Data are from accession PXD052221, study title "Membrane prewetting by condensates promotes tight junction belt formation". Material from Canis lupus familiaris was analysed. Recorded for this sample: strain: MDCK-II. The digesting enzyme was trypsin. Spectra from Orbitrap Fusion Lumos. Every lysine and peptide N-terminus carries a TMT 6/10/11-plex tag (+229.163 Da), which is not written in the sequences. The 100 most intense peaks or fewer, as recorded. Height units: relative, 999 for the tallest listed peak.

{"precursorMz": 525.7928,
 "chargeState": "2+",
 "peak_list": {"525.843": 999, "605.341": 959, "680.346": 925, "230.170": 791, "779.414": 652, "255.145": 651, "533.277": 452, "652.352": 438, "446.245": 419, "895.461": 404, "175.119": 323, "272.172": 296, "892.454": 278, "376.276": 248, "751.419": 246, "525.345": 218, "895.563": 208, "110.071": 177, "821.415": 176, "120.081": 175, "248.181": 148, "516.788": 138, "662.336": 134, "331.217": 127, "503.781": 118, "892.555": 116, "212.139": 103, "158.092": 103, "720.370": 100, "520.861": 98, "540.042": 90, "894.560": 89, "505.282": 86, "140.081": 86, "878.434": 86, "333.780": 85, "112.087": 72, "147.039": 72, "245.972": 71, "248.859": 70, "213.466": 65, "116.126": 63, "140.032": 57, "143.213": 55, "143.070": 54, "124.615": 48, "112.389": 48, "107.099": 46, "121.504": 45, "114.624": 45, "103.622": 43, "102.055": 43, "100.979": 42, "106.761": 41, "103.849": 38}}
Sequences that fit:
1) TDSFVPR (confidence 99%)
Mods: only the fixed ones | Calculated monoisotopic mass: 1049.5708 Da | Stretches of unproven order: none
Fragment matches: y5 (605.34), b4 (680.35), whole tag (230.17), b5 (779.41), y2-NH3 (255.15), b3 (533.28), a4 (652.35), b2 (446.25), y1 (175.12), y2 (272.17), a5 (751.42), immonium F (120.08), prec-H2O(2+) (516.79), b4-H2O (662.34), b1 (331.22), y1-NH3 (158.09), y6 (720.37), a3 (505.28), immonium R-NH3 (112.09)